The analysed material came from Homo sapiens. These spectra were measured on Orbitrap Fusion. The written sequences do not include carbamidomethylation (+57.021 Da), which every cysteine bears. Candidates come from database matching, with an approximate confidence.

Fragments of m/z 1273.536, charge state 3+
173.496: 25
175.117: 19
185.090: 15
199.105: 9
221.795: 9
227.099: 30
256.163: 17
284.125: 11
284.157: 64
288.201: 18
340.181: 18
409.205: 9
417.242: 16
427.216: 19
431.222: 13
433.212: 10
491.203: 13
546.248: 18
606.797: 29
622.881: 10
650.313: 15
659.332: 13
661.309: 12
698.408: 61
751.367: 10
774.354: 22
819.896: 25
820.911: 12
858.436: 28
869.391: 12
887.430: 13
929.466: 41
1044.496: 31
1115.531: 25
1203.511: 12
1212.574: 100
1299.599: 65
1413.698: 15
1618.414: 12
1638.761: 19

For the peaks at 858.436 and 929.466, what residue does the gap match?
A gap of 71.030 fits alanine (A), residue mass 71.037.

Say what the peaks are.
y1 = 175.117; b2 = 185.090; internal EP-CO = 199.105; internal EP = 227.099; a3 = 256.163; b3 = 284.157; y2 = 288.201; internal PEL = 340.181; y3 = 417.242; internal PELS = 427.216; b4 = 431.222; internal FDLD = 491.203; b5 = 546.248; y11^2 = 606.797; y12^2 = 650.313; b6 = 659.332; y6 = 698.408; b7 = 774.354; y15^2 = 819.896; y7 = 858.436; b8 = 887.430; y8 = 929.466; y9 = 1044.496; y10 = 1115.531; y11 = 1212.574; y12 = 1299.599; y15 = 1638.761

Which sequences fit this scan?
[Acetyl]-AAVFDLDLET[Phospho]EEGS[Phospho]EGEGEPELSPADACPLAELR, probability 99%

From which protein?
Ribosomal protein S6 kinase beta-2 (RPS6KB2, Q9UBS0), residues 2 to 35.